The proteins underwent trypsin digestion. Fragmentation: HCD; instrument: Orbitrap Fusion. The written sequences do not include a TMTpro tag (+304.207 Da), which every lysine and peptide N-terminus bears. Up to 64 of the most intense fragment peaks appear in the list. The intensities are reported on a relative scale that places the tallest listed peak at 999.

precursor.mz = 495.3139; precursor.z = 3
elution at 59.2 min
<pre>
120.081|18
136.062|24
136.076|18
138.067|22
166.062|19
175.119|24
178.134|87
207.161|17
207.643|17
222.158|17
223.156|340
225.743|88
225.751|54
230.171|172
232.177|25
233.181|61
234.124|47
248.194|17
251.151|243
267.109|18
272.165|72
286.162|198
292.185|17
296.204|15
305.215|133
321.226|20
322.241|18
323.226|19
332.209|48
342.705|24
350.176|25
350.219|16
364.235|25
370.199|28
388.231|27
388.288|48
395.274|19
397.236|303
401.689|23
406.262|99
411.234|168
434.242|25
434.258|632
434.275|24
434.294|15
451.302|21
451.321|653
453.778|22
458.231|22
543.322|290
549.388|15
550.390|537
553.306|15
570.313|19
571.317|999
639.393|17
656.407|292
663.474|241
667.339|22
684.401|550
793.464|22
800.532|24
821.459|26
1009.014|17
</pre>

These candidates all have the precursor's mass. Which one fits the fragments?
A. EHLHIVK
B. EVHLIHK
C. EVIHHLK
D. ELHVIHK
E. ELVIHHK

The answer is A. Matched b and y ions by option: 11 for A, 2 for B, 2 for C, 5 for D and 2 for E.

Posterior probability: 0.99
Matched peaks:
451.32,y_1
550.39,y_2
663.47,y_3
800.53,y_4
434.26,b_1
571.32,b_2
286.16,b_2^2
684.40,b_3
342.71,b_3^2
821.46,b_4
411.23,b_4^2
434.29,y_1-NH3
553.31,b_2-H2O
406.26,a_1
543.32,a_2
656.41,a_3
793.46,a_4
223.16,internal HL-CO
251.15,internal HL
350.22,internal HIV
364.24,internal LHI
305.22,whole tag